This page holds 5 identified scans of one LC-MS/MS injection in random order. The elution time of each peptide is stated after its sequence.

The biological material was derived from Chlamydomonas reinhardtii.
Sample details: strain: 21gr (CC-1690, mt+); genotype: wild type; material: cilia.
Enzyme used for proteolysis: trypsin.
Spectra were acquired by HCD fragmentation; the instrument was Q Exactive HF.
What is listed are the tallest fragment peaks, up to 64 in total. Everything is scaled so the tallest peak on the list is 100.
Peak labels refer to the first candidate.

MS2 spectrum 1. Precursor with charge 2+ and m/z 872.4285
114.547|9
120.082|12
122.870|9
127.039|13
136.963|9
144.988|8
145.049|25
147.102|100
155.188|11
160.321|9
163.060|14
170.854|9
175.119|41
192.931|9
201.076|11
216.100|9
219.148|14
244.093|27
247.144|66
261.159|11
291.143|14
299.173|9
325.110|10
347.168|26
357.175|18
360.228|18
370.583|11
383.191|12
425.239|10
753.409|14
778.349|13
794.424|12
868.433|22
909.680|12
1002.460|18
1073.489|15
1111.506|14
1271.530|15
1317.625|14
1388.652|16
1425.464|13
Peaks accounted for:
  175.119 y1 +R
  753.409 y6
  868.433 y7 +N(deam)
  1111.506 y9 +NE
  1271.530 y10 +C(cam)
  247.144 b2 +VF
  360.228 b3 +I
  219.148 a2
  120.082 Imm-F
Best candidate: VFILC(cam)NEN(deam)NVEHVR (very likely)
Elution time: 81.5 minutes

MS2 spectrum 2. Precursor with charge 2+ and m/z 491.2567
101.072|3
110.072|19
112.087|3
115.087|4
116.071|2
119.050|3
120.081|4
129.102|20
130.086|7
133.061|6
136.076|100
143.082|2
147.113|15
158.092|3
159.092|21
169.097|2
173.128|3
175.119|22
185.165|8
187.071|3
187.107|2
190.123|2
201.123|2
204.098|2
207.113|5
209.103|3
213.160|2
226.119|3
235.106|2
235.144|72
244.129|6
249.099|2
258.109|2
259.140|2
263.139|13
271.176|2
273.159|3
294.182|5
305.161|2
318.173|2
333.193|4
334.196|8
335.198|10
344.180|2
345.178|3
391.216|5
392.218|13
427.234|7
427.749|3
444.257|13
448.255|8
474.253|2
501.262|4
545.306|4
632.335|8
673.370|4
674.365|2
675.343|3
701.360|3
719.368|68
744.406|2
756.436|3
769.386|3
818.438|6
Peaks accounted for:
  175.119 y1 +R
  444.257 y4 +PAT
  545.306 y5 +T
  273.159 y5++
  632.335 y6 +S
  719.368 y7 +S
  818.438 y8 +V
  263.139 b2 +YV
  158.092 y1-NH3
  259.140 y2-NH3
  427.234 y4-NH3
  701.360 y7-H2O
  235.144 a2
  169.097 int(PA)
  187.107 int(VS)
  112.087 Imm-R-NH3
  136.076 Imm-Y
Best candidate: YVSSTPATR (near certain)
Elution time: 6.7 minutes

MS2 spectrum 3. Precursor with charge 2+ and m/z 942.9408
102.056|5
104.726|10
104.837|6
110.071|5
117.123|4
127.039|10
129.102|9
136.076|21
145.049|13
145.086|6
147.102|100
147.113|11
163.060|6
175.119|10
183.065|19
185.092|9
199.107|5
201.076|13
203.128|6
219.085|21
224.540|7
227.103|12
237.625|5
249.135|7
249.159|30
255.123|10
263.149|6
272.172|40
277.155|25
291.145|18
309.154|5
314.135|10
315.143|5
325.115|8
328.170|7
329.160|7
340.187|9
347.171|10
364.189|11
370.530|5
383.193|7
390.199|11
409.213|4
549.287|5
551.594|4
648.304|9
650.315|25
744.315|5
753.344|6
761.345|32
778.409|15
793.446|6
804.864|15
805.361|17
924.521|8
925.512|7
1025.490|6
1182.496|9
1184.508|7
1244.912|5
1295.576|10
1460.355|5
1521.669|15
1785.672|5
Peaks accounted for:
  147.113 y1 +K
  390.199 y3 +NE
  650.315 y5 +PY
  778.409 y6 +K
  1182.496 y9 +C(cam)ED
  1295.576 y10 +L
  648.304 y10++
  1521.669 y12 +PE
  761.345 y12++
  804.864 y13++ +S
  277.155 b2 +YL
  364.189 b3 +S
  805.361 b13++
  129.102 y1-H2O
  249.159 a2
  314.135 int(SPE)
  340.187 int(PEL)
  102.056 Imm-E
  136.076 Imm-Y
Best candidate: YLSPELC(cam)EDKPYNEK (near certain)
Elution time: 57.3 minutes

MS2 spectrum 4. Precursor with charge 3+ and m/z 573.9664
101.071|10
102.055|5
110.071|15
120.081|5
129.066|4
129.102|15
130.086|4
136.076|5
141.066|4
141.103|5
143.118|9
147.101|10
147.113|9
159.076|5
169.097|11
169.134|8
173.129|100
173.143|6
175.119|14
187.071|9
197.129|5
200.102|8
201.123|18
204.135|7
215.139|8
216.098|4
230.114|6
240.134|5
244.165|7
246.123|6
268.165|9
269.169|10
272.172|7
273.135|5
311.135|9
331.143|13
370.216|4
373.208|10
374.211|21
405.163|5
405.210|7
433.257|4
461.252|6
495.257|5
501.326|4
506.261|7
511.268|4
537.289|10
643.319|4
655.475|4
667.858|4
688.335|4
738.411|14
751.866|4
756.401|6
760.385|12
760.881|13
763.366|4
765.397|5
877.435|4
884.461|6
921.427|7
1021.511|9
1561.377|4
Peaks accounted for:
  147.113 y1 +K
  204.135 y2 +G
  405.210 y4 +SN
  506.261 y5 +T
  643.319 y6 +H
  756.401 y7 +L
  884.461 y8 +Q
  1021.511 y9 +H
  511.268 y9++
  760.385 y14++
  201.123 b2 +SL
  129.102 y1-H2O
  130.086 y1-NH3
  751.866 y14-NH3++
  240.134 b3-H2O
  173.129 a2
  101.071 Imm-Q
  102.055 Imm-E
  110.071 Imm-H
  760.881 y14++ iso1
Best candidate: SLGEAQLHQLHTSNGK (near certain)
Elution time: 22.5 minutes

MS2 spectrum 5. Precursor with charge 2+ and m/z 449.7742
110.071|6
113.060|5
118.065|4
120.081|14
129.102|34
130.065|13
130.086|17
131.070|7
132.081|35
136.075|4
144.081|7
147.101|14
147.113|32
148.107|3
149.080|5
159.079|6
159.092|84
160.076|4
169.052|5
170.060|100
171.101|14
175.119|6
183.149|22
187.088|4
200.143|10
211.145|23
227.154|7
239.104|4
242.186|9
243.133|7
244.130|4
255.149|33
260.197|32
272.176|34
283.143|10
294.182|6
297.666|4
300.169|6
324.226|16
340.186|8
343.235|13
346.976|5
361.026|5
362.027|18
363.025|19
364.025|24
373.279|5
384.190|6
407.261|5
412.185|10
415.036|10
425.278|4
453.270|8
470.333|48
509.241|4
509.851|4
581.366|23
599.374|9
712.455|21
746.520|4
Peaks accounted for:
  147.113 y1 +K
  260.197 y2 +L
  373.279 y3 +I
  470.333 y4 +P
  599.374 y5 +E
  712.455 y6 +L
  300.169 b2 +WL
  129.102 y1-H2O
  130.086 y1-NH3
  242.186 y2-H2O
  227.154 y4-NH3++
  581.366 y5-H2O
  272.176 a2
  324.226 int(PIL)
  340.186 int(LEP)
  453.270 int(LEPI)
  159.092 Imm-W
Best candidate: WLEPILK (near certain)
Elution time: 102.6 minutes